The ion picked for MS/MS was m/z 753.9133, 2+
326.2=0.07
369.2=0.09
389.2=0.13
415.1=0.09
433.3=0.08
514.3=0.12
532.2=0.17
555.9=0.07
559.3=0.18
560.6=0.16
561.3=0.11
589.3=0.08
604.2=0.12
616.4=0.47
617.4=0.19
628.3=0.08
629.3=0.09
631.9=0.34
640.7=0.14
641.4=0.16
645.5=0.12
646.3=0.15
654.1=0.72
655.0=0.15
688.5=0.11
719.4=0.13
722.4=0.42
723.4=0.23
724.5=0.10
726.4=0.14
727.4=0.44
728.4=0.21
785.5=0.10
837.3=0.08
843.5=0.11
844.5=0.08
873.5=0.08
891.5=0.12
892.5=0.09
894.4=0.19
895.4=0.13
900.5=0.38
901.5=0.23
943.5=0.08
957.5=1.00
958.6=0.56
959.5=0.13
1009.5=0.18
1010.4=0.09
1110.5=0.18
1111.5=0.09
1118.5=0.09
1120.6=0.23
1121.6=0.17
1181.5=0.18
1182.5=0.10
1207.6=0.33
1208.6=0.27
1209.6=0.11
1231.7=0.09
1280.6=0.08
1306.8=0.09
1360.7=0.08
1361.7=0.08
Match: SIVSYGGVQGGLLEK
Match probability: 99%
Modified residues: none
Elemental formula: C67H111N17O22
Backbone bonds with an ion: 11 of 14
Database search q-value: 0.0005
Order not fixed by the main ion series: S1-I2, V8-Q9, G11-L12
Interpreted peaks:
y10	957.5
y13 2+	654.1
y10 isotope	958.6
y6	616.4
y7-NH3	727.4
y9	900.5
y12	1207.6
y12 isotope	1208.6
y9 isotope	901.5
y11	1120.6
y7-NH3 isotope	728.4
y6 isotope	617.4
y5	559.3
y11 isotope	1121.6
b5-H2O	532.2
b7-H2O	646.3
y7-H2O	726.4
y3	389.2
b9	891.5
y8	843.5
y13	1306.8
b12	1118.5
b4-H2O	369.2
b13	1231.7
b14 isotope	1361.7
b6-H2O	589.3
b14	1360.7
b9-H2O	873.5

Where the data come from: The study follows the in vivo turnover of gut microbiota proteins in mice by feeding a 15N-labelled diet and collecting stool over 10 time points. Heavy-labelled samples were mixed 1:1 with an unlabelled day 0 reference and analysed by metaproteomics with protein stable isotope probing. Recorded for this sample: organism: Mus musculus gut microbiota; material: stool; treatment: 15N-labelled diet; mixture: labelled sample plus unlabelled day 0 reference. Enzyme: trypsin. Acquisition: CID on LTQ Orbitrap Elite. MS2 resolution: low (0.5 m/z tolerance).